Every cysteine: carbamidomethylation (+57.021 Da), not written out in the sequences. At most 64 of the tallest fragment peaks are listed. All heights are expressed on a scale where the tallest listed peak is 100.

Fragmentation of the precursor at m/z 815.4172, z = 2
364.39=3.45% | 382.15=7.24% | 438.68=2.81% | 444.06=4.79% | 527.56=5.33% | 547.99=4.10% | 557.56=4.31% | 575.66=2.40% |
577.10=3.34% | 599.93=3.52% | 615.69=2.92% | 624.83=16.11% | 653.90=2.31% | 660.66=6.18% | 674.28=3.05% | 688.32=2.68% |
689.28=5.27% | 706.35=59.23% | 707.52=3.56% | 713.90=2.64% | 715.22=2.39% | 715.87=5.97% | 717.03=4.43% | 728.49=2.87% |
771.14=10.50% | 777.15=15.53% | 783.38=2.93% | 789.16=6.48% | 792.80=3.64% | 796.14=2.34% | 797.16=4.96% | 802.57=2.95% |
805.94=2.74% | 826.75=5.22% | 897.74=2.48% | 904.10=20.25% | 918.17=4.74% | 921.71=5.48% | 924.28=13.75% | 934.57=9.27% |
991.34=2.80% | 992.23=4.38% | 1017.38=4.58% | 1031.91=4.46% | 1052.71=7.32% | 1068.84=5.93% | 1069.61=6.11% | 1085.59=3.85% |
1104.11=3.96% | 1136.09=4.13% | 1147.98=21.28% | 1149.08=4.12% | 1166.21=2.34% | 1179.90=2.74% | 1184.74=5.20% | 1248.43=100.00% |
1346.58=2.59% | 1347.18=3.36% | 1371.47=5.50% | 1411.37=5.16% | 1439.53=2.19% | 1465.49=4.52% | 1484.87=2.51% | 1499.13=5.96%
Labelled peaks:
577.10	y5
624.83	y11²⁺
689.28	b6-NH3
706.35	y12²⁺ or b6
777.15	y7
924.28	y8
1248.43	y11
1465.49	b13-H2O
Assignment: MSYPNLFSIISETK (high)
Formula: C74H116N16O23S | Theoretical neutral mass: 1628.8120 Da | Precursor mass error: +4.8 ppm | Matched intensity: 45% | From protein: ATP synthase subunit alpha (atpA, A0A2T5IN56) | Observed mass: 1628.820 Da | Residues the ladder does not order: M1-Y3, P4-L6, S8-I9, I10-K14

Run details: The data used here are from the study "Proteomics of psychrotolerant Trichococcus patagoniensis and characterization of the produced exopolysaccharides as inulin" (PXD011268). Taxon: Trichococcus patagoniensis. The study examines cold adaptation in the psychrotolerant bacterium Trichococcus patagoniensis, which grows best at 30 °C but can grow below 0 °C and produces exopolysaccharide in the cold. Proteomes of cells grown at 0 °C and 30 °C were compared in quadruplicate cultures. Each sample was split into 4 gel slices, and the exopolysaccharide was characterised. Digestion protease: trypsin. Instrument = LTQ Orbitrap; fragmentation = CID. Low-resolution MS/MS; allow 0.5 m/z on fragment masses.